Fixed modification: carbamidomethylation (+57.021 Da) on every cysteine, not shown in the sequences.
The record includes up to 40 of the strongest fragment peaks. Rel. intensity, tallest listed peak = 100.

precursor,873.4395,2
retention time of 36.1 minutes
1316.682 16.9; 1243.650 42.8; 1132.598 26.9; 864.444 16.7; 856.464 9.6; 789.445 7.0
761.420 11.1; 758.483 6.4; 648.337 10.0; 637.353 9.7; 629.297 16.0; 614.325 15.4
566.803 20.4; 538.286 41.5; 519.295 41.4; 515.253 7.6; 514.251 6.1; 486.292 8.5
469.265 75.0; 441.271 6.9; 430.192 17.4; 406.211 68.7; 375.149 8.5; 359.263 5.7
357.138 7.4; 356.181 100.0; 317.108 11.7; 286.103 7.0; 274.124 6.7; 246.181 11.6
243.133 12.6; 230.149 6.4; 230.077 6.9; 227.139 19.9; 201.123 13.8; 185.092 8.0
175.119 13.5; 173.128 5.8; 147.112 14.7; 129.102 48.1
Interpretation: LSNDPSPGYNIEQLAK
Confidence: 0.80
Alternative assignments: something unlisted [0.20]
Ions assigned: y1-H2O (129.102), y1 (147.112), a2 (173.128), b2 (201.123), b4 (430.192), y10++ (566.803), y10 (1132.598), y12 (1316.682)

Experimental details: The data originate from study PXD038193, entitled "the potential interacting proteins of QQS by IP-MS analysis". The material is from Arabidopsis thaliana. Proteins were cut into peptides with trypsin. Tandem mass spectra were obtained on LTQ by means of HCD fragmentation.